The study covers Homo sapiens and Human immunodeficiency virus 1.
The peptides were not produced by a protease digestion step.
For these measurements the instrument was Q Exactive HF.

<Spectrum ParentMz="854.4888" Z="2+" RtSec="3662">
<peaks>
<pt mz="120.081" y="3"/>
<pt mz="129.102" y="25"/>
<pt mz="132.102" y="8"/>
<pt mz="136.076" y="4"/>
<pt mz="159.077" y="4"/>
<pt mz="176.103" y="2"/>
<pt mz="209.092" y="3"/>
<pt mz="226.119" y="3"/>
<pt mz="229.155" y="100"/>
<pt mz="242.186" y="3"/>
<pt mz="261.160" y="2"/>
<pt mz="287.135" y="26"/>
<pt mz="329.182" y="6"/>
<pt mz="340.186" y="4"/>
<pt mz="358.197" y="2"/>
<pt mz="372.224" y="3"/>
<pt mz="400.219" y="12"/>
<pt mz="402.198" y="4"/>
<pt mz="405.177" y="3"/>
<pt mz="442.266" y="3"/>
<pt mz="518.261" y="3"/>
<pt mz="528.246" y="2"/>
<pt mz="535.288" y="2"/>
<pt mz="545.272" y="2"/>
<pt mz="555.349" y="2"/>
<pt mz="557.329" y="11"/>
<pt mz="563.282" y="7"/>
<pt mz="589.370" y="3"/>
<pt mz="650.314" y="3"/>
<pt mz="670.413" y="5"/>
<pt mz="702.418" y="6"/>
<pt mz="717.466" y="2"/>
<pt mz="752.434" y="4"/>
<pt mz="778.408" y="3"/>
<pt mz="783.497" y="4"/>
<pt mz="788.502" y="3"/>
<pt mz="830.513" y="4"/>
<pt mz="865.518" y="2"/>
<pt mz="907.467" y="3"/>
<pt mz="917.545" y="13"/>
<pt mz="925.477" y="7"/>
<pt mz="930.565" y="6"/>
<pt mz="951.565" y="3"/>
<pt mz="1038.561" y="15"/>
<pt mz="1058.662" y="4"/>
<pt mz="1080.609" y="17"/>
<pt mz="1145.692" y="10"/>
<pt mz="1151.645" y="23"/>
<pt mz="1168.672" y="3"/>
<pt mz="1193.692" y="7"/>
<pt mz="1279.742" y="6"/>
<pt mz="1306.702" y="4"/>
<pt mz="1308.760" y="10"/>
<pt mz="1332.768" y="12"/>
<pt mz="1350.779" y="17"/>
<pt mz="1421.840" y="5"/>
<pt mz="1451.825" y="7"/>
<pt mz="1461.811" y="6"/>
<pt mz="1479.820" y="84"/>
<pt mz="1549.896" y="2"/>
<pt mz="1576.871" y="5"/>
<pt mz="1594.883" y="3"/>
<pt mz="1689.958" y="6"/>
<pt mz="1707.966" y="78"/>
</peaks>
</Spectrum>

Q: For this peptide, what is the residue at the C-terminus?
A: Leucine or isoleucine (L/I)

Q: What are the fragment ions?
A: imm(F) 120.081; y1 132.102; imm(Y) 136.076; b2 159.077; y2 229.155; int. LK 242.186; int. FL 261.160; b3 287.135; int. KAE 329.182; y3-H2O 340.186; y3 358.197; a4 372.224; b4 400.219; int. LKAE 442.266; a5 535.288; b5-H2O 545.272; y5 557.329; b5 563.282; b6 650.314; y6 670.413; y12-H2O^2 702.418; b7 778.408; y7 783.497; b8-H2O 907.467; b8 925.477; y8 930.565; b9 1038.561; y9 1058.662; y10 1145.692; b10 1151.645; b11 1279.742; y11 1308.760; b12-H2O 1332.768; b12 1350.779; y12 1421.840; a13 1451.825; b13-H2O 1461.811; b13 1479.820; y13 1549.896; b14 1576.871; p 1707.966

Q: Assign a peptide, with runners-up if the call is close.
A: TGQLYSKFLLKAEPL
Estimated confidence: 99%

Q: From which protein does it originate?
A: Apolipoprotein B-100 (APOB, P04114, Homo sapiens), residues 1924 to 1938.